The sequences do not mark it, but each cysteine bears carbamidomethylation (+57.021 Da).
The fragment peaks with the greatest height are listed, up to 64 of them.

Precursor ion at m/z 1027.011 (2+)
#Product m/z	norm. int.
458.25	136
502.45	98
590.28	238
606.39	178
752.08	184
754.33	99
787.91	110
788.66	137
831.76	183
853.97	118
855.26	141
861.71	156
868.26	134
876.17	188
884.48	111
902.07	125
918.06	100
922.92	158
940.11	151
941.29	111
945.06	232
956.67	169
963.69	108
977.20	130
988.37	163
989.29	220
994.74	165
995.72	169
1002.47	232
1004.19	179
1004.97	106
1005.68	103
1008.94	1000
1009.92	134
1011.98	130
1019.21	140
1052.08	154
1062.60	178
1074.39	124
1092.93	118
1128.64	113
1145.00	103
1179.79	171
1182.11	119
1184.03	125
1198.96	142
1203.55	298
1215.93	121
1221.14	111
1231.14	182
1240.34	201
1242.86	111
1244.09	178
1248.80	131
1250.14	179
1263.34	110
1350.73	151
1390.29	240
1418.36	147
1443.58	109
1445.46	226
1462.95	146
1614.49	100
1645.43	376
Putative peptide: Q[Ammonia-loss]PFSEIFATGTSTLTVDGAK
Confidence in the match: less likely
Runners-up: PAQGPGGYRQPSPGPPGGGYR - less likely
Ions assigned, assuming the first:
m/z 590.28: y6
m/z 922.92: y18^2
m/z 1350.73: b13 or y14-H2O

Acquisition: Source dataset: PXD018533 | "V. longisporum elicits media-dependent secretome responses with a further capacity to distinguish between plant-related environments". The biological source of the sample is Verticillium longisporum. Conditions of this sample: strain: Vl43; material: culture supernatant (exoproteome); medium: simulated xylem medium; time: 4 days in test medium after 4 days pre-culture. Proteolysis was carried out with trypsin. Fragmentation was carried out by CID, with LTQ Orbitrap Velos as the instrument. Fragment m/z values are accurate only to about 0.5.